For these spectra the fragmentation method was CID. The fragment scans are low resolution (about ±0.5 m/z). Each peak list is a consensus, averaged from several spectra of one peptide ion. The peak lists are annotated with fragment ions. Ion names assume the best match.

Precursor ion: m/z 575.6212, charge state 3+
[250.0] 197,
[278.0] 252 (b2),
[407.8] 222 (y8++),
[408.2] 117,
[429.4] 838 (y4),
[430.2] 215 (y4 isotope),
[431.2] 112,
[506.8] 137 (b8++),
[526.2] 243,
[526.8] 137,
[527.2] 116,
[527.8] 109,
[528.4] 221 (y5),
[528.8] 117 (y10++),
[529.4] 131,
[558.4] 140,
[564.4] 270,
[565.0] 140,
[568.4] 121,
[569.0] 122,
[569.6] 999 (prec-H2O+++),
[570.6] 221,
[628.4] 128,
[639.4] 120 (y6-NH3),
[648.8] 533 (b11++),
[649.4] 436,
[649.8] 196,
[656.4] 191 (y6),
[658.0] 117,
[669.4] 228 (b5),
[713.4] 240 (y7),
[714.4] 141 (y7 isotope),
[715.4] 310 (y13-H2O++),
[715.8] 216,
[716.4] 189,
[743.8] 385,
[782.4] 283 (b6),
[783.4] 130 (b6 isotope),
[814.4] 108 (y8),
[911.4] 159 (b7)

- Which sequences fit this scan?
  NYDYIIETGQVPQGK (confidence 0.99)

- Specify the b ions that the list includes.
  b2, b5, b6, b7, b8 and b11.